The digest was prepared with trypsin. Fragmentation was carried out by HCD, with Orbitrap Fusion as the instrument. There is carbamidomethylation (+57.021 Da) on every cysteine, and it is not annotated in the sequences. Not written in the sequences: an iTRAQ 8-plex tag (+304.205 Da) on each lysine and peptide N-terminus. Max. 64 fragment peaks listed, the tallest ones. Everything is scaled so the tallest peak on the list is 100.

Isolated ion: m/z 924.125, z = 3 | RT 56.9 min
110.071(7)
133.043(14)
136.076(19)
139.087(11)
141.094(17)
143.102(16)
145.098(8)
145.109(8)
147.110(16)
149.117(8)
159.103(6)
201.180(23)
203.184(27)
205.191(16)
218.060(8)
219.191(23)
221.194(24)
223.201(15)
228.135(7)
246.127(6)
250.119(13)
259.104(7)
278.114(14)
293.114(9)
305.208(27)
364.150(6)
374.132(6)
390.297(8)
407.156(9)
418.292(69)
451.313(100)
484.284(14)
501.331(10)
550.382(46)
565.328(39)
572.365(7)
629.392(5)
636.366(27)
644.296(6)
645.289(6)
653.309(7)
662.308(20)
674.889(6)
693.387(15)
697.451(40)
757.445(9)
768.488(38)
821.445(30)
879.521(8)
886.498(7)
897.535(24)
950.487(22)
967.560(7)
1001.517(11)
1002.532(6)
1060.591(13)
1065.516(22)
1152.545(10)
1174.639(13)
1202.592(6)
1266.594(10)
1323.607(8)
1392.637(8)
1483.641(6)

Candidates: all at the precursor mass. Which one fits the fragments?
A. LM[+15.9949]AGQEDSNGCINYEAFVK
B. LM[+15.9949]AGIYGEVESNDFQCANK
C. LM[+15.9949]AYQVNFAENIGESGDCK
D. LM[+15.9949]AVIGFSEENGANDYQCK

Best fit: A
Matched fragment ions of the b and y series: 18 for A, 5 for B, 4 for C and 5 for D.

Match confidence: very high, 99%
Fragment matches: y1+ 451.313, b1+ 418.292, y2+ 550.382, y3+ 697.451, b2+ 565.328, y4+ 768.488, b5+ 821.445, b3+ 636.366, y5+ 897.535, b6+ 950.487, b7+ 1065.516, Imm-Y 136.076, b4+ 693.387, Imm-C(cam) 133.043, NY internal 278.114, y6+ 1060.591, NY-CO internal 250.119, y7+ 1174.639, b7-CH4SO+ 1001.517, b9+ 1266.594, b8+ 1152.545, b2-CH4SO+ 501.331, NYE internal 407.156, b5-CH4SO+ 757.445, YE internal 293.114, GC internal 218.060, b10+ 1323.607, y5-H2O+ 879.521, a1+ 390.297, b3-CH4SO+ 572.365, IN internal 228.135, SNG internal 259.104, YEA internal 364.150, b11+ 1483.641, b9-CH4SO+ 1202.592, b4-CH4SO+ 629.392